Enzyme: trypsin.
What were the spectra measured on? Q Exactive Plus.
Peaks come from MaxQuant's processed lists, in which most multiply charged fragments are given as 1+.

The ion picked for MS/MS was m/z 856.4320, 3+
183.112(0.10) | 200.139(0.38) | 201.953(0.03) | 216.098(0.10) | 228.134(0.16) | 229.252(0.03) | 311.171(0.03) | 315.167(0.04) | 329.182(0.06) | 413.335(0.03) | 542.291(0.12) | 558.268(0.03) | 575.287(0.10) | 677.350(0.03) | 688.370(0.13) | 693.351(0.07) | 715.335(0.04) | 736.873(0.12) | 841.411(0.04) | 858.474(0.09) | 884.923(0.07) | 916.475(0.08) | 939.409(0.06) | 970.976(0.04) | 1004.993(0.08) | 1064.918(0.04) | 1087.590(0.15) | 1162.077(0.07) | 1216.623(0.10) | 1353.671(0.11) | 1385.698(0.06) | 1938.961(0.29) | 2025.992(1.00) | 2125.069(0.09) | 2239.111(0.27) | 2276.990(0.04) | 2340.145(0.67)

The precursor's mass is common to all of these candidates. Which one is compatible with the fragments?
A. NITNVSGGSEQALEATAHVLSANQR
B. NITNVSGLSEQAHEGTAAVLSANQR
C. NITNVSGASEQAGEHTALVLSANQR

B, peptide NITNVSGLSEQAHEGTAAVLSANQR.

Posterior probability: 99%
Annotated peaks: 200.139: a2 | 216.098: TN internal | 228.134: b2 | 311.171: b3-H2O | 315.167: TNV internal | 329.182: b3 | 542.291: b5 | 558.268: y5-NH3 | 575.287: y5 | 677.350: y13++ | 688.370: y6 | 841.411: y16++ | 858.474: y8 | 884.923: y17++ | 1004.993: y20-NH3++ | 1087.590: y11 | 1162.077: y23-NH3++ | 1216.623: y12 | 1353.671: y13 | 1938.961: y19 | 2025.992: y20 | 2125.069: y21 | 2239.111: y22 | 2340.145: y23